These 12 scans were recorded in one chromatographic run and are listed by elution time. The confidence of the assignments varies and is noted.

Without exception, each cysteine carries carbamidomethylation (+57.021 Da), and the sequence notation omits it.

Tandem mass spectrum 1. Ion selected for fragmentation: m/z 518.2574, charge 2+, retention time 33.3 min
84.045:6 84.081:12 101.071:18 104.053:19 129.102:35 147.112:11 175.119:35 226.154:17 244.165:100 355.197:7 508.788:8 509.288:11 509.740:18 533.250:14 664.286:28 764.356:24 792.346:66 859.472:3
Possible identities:
1. RTSGMMQPK (90%)
Fragment assignments:
y1	147.112
y2	244.165
b5	533.250
b6	664.286
b7	792.346
y1-H2O	129.102
y2-H2O	226.154
y3-NH3	355.197
a7	764.356
precursor-NH3++	509.740
Q-NH3 immonium	84.045
K-NH3 immonium	84.081
Q immonium	101.071
M immonium	104.053

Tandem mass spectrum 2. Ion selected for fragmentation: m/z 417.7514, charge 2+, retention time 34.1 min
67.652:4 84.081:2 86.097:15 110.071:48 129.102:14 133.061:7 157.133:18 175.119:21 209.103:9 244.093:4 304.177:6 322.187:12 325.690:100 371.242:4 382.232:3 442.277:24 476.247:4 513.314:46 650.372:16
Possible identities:
1. AIHAAPVR (98%)
Fragment assignments:
y1	175.119
y3	371.242
y4	442.277
y5	513.314
y6	650.372
y6++	325.690
y7++	382.232
b3	322.187
b3-H2O	304.177
a2	157.133
int HA	209.103
L/I immonium	86.097
H immonium	110.071

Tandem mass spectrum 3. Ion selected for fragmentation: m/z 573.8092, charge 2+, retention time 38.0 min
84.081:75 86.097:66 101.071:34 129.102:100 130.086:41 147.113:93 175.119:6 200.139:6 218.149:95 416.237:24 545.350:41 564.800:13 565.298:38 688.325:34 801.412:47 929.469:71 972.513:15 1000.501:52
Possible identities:
1. LSDRSELQAK (90%)
Fragment assignments:
y1	147.113
y2	218.149
y7++	416.237
b6	688.325
b7	801.412
b8	929.469
b9	1000.501
y1-H2O	129.102
y1-NH3	130.086
y2-H2O	200.139
a9	972.513
precursor-H2O++	564.800
precursor-NH3++	565.298
K-NH3 immonium	84.081
L/I immonium	86.097
Q immonium	101.071

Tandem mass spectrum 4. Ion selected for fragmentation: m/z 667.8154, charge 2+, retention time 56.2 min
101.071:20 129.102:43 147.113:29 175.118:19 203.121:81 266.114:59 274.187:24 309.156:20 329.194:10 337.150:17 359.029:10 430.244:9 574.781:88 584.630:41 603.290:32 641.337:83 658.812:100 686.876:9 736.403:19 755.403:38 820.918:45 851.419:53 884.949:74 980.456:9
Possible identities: unassigned

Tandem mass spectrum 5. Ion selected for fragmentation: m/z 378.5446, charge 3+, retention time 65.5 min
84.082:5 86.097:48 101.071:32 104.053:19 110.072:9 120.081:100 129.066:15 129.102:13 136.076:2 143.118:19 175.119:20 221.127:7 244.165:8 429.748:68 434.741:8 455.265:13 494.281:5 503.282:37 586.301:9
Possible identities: no peptide assigned

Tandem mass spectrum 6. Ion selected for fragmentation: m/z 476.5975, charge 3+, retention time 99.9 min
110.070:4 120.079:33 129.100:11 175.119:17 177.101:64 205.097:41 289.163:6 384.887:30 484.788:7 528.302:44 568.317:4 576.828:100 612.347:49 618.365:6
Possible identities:
1. GFAPSGVERLPAAR (90%)
Fragment assignments:
y1	175.119
y9++	484.788
y10++	528.302
y11++	576.828
y11+++	384.887
y12++	612.347
b2	205.097
y11-NH3++	568.317
a2	177.101
F immonium	120.079

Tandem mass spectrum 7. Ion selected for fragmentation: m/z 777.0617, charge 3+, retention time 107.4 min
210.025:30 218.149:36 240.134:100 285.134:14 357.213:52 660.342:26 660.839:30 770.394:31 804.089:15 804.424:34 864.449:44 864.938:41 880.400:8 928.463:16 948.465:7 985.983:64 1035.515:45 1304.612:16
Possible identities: unassigned

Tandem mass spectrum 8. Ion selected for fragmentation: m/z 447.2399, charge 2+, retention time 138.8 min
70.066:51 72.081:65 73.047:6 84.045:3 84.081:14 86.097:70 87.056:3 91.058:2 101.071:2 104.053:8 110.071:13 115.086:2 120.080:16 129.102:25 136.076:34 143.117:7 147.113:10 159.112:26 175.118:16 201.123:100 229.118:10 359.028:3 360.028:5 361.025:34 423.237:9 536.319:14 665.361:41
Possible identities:
1. DIELFTR (70%)
Fragment assignments:
y1	175.118
y3	423.237
y4	536.319
y5	665.361
b2	229.118
a2	201.123
E-H2O immonium	84.045
L/I immonium	86.097
F immonium	120.080

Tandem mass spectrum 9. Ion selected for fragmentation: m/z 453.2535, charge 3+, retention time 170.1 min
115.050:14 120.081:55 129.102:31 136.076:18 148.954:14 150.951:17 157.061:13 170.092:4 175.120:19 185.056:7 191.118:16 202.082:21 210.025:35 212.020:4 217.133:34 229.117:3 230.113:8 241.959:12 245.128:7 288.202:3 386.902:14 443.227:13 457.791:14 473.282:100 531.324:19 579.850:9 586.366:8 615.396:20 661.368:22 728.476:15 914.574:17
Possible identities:
1. TQNVLDTLGQLR (90%)
Fragment assignments:
y1	175.120
y2	288.202
y4	473.282
y5	586.366
b2	230.113
b4	443.227

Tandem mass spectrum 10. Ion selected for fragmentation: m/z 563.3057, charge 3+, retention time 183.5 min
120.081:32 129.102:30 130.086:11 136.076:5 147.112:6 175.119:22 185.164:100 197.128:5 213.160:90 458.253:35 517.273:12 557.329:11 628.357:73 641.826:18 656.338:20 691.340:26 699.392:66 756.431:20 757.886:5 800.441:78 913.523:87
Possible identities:
1. KTDVLAQLQSAWEAK (90%)
Fragment assignments:
y1	147.112
y6	691.340
b5	557.329
b7	756.431
y1-H2O	129.102
y1-NH3	130.086

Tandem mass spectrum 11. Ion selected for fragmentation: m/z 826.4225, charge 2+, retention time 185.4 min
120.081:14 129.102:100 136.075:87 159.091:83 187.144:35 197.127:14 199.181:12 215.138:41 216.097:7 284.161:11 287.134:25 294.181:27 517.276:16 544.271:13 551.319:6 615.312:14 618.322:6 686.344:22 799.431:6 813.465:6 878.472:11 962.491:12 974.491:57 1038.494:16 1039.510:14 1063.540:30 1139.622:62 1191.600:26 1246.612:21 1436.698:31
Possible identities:
1. LTSSAQTYLAASYKF isolated at M+1 (90%)
Fragment assignments:
y2	294.181
y4	544.271
y5	615.312
y6	686.344
y7	799.431
y8	962.491
y9	1063.540
y10	1191.600
y13	1436.698
b2	215.138
b2-H2O	197.127
b3-H2O	284.161
a2	187.144
int SAQ	287.134
F immonium	120.081
Y immonium	136.075

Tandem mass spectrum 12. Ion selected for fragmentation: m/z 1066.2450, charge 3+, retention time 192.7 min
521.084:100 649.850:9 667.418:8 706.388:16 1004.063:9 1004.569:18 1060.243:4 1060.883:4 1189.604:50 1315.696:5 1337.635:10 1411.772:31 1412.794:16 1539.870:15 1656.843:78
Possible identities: no peptide assigned

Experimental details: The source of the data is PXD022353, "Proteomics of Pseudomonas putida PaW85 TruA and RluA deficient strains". The material is from Pseudomonas putida KT2440. The sample: strain: PaW85 (KT2440 isogenic); material: whole cells; genotype: wild type; medium: M9 glucose + casamino acids; time: mid-log phase. Proteolytic enzyme: trypsin. Analysis was carried out on LTQ Orbitrap XL.